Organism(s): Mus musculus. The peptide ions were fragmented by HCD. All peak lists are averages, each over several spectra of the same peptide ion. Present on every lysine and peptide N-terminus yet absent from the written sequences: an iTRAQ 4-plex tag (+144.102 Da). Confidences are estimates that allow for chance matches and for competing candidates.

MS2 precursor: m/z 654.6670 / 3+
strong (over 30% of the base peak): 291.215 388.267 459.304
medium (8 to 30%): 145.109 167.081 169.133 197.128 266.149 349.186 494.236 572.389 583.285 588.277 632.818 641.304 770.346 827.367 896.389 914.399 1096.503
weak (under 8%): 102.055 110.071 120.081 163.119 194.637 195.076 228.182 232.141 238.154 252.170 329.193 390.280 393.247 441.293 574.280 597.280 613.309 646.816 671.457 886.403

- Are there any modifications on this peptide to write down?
  Yes. Present: phosphorylation on S9.

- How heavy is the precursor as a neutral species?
  Using (m/z − 1.00728) × 3, the mass is 1960.979 Da.

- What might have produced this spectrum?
  SFDFEGSLS(ph)PVIAPK 98%

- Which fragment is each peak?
  388.267 -> y2+, 291.215 -> y1+, 459.304 -> y3+, 494.236 -> b3+, 827.367 -> b6+, 572.389 -> y4+, 770.346 -> b5+, 169.133 -> int(PV-CO), 641.304 -> b4+, 896.389 -> b7-H2O+, 914.399 -> b7+, 145.109 -> cleaved tag, 197.128 -> int(PV), 1096.503 -> b9-H3PO4+, 120.081 -> immonium F, 194.637 -> y2++, 671.457 -> y5+, 232.141 -> b1+, 441.293 -> y3-H2O+, 102.055 -> immonium E, 886.403 -> a7+, 613.309 -> a4+